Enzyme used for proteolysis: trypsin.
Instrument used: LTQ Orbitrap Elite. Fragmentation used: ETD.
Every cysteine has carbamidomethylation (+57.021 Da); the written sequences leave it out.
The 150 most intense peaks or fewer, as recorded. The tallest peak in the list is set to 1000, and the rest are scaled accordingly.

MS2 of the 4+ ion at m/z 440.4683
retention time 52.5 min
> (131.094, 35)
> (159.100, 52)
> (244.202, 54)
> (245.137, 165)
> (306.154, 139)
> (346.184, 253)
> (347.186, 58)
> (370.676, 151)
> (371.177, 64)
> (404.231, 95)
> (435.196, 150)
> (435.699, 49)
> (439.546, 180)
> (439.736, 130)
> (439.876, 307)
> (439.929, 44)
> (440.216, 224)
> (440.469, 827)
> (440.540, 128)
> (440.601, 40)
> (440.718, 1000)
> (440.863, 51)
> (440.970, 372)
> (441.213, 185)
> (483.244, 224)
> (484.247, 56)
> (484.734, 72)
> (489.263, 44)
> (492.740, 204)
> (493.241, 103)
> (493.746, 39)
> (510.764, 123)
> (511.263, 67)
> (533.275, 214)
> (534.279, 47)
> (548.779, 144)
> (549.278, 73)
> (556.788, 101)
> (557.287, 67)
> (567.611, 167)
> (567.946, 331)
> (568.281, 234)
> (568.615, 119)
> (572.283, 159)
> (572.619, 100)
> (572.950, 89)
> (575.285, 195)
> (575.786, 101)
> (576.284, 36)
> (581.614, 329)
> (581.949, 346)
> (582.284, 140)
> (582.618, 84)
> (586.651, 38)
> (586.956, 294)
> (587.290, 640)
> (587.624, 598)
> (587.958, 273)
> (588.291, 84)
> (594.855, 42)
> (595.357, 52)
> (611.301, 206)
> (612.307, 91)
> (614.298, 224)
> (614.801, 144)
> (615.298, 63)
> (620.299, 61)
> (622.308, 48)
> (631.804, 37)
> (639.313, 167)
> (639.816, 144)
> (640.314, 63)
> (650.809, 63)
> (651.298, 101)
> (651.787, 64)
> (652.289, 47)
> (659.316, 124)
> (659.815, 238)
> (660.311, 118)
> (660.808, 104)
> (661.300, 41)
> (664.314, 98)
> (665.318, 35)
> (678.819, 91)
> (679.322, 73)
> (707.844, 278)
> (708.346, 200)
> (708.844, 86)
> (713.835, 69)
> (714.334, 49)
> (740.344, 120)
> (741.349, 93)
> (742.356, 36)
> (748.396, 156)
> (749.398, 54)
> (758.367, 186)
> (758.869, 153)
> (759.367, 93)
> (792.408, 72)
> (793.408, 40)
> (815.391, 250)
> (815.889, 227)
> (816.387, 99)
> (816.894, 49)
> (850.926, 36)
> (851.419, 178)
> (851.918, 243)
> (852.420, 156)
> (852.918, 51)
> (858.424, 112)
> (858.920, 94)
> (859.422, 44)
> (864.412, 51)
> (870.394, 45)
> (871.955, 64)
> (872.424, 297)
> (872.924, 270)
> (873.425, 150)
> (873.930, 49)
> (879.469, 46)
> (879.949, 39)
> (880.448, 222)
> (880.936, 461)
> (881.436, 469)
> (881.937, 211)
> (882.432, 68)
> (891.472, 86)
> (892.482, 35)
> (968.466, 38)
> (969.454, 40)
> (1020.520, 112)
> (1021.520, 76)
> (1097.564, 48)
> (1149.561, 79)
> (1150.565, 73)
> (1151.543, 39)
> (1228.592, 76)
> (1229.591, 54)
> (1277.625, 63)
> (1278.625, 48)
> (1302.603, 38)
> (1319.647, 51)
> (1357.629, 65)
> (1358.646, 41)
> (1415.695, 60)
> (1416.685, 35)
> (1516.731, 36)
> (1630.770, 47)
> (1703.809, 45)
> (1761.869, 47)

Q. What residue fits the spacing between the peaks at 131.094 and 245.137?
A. The step is 114.043; asparagine (N) has residue mass 114.043 and matches it.

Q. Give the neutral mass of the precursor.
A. From (m/z − 1.00728) × 4 we get 1757.844 Da.

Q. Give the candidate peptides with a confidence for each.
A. LICEMKVEEQHTNK
Reliability: very strong

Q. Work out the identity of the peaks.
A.
* 131.094 = z1
* 244.202 = c2
* 245.137 = z2
* 306.154 = z5++
* 346.184 = z3
* 347.186 = z3 13C
* 370.676 = z6++
* 371.177 = z6++ 13C
* 404.231 = c3
* 435.196 = z7++
* 435.699 = z7++ 13C
* 440.469 = parent++++
* 440.718 = parent++++ 13C
* 440.970 = parent++++ 13C2
* 483.244 = z4
* 484.247 = z4+H
* 484.734 = z8++
* 510.764 = c8++
* 511.263 = c8++ 13C
* 533.275 = c4
* 534.279 = c4 13C
* 548.779 = z9++
* 549.278 = z9++ 13C
* 586.956 = parent+++
* 611.301 = z5
* 612.307 = z5+H
* 614.298 = z10++
* 614.801 = z10++ 13C
* 615.298 = z10++ 13C2
* 639.313 = c10++
* 639.816 = c10++ 13C
* 640.314 = c10++ 13C2
* 664.314 = c5
* 665.318 = c5 13C
* 678.819 = z11++
* 679.322 = z11++ 13C
* 707.844 = c11++
* 708.346 = c11++ 13C
* 708.844 = c11++ 13C2
* 740.344 = z6
* 741.349 = z6+H
* 742.356 = z6+H 13C
* 758.367 = c12++
* 758.869 = c12++ 13C
* 759.367 = c12++ 13C2
* 792.408 = c6
* 793.408 = c6 13C
* 815.391 = c13++
* 815.889 = c13++ 13C
* 816.387 = c13++ 13C2
* 816.894 = c13++ 13C3
* 870.394 = z7+H
* 891.472 = c7
* 892.482 = c7 13C
* 1020.520 = c8
* 1021.520 = c8 13C
* 1097.564 = z9+H
* 1149.561 = c9
* 1150.565 = c9 13C
* 1228.592 = z10+H
* 1229.591 = z10+H 13C
* 1277.625 = c10
* 1278.625 = c10 13C